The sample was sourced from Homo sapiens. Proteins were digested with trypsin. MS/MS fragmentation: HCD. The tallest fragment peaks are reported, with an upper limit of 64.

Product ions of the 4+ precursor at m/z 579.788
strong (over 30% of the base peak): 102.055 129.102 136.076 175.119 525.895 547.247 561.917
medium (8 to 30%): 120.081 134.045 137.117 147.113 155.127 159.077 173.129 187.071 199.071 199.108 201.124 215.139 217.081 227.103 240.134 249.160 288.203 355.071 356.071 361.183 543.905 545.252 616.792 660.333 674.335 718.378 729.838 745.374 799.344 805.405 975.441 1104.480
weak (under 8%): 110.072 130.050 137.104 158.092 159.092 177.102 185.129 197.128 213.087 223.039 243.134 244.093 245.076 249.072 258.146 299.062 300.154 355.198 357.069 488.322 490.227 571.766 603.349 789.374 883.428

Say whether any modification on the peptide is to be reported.
Negative.

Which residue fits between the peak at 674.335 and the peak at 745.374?
The gap comes to 71.039. The residue that fits is alanine (A), residue mass 71.037.

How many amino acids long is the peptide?
Residues: 21.

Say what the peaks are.
175.119  y1
361.183  y3
490.227  y4
547.247  y5
660.333  y6
789.374  y7
975.441  y9
1104.480  y10
616.792  y11^2
729.838  y13^2
201.124  b2
674.335  b6
745.374  b7
158.092  y1-NH3
173.129  a2
244.093  internal-GEG
300.154  internal-ELG
355.198  internal-PEK
102.055  immonium E

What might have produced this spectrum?
SLKESEALPEKEGEELGEGER, confident

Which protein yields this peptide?
Caveolae-associated protein 1 (CAVIN1, Q6NZI2), residues 171 to 191.

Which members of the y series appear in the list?
y1, y3, y4, y5, y6, y7, y9, y10, y11 and y13.